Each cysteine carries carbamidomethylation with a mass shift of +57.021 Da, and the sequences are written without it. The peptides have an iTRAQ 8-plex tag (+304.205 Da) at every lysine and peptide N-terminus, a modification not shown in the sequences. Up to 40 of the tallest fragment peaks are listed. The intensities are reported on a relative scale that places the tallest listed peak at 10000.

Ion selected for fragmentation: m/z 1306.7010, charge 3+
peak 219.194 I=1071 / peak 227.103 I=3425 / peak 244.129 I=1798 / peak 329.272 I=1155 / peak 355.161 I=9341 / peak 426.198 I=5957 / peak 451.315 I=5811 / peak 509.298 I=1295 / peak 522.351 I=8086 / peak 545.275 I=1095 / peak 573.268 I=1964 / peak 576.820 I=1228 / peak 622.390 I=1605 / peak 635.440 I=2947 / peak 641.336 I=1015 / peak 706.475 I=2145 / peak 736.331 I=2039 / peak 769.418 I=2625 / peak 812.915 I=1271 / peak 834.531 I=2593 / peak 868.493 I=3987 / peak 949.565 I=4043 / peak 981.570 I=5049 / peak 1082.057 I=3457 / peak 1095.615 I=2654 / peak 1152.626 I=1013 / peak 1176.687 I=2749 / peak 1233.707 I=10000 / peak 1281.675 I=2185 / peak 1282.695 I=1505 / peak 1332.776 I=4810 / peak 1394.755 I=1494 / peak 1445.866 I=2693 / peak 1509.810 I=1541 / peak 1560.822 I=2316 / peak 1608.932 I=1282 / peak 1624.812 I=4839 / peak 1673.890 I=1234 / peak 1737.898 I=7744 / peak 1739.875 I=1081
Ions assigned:
451.32  y1 +K
522.35  y2 +A
635.44  y3 +I
706.48  y4 +A
834.53  y5 +Q
949.57  y6 +D
1176.69  y8 +NI
1233.71  y9 +G
1332.78  y10 +V
1445.87  y11 +L
1608.93  y12 +Y
509.30  b2 +GF
622.39  b3 +L
769.42  b4 +M[Oxidation]
868.49  b5 +V
981.57  b6 +L
1095.62  b7 +N
1152.63  b8 +G
1281.68  b9 +E
1394.76  b10 +L
1509.81  b11 +D
1624.81  b12 +D
1737.90  b13 +L
1560.82  b12-CH4SO
1673.89  b13-CH4SO
227.10  int PE
355.16  int PEQ
426.20  int PEQA
573.27  int PEQAF
736.33  int PEQAFY
Peptide matches:
  GFLM[Oxidation]VLNGELDDLPEQAFYLVGNIDQAIAK	very strong, 99%
Chemical formula: C164[13C]14H281N41[15N]2O53S
Explained intensity: 88%
Bond coverage: 23 of 29
Species: Phaeodactylum tricornutum
Measured neutral mass: 3917.081 Da
Residues whose order the peaks leave open: G1-F2, P14-F18, N23-I24

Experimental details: The specimen is from Phaeodactylum tricornutum. The sample: material: cells. Protein cleavage by trypsin. The measurements were made on LTQ Orbitrap Velos.